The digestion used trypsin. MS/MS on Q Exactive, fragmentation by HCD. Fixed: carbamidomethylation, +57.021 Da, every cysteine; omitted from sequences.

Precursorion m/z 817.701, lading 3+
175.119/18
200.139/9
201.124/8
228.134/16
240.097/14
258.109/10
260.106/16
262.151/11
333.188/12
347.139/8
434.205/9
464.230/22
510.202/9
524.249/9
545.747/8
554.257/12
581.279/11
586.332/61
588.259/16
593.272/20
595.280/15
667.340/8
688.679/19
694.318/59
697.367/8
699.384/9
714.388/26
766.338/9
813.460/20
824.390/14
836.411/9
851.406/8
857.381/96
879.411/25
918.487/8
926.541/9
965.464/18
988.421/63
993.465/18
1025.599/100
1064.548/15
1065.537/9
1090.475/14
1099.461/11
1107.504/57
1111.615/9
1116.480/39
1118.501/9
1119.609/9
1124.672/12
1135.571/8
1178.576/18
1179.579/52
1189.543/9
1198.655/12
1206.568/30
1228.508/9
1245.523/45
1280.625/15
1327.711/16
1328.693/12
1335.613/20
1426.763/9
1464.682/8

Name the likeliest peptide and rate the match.
EYRDTTLNGGVEQMYTEMASR, almost certain

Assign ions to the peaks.
y1 (175.119); y2 (262.151); y3 (333.188); y4 (464.230); y5 (593.272); y6 (694.318); y7 (857.381); y8 (988.421); y9 (1116.480); y10 (1245.523); b6 (766.338); b7 (879.411); b8 (993.465); b10 (1107.504); b10(2+) (554.257); b11 (1206.568); b12 (1335.613); y9-NH3 (1099.461); b10-NH3 (1090.475); b10-NH3(2+) (545.747); b11-NH3 (1189.543); b11-NH3(2+) (595.280); a8 (965.464); a11 (1178.576); internal LN-CO (200.139); internal LN (228.134); internal EQ-H2O (240.097); internal EQ (258.109); internal QM (260.106)

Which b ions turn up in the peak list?
b6, b7, b8, b10, b11 and b12.

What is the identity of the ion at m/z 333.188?
The ion at m/z 333.188 is y3, corresponding to the last 3 residues (ASR), charge 1+.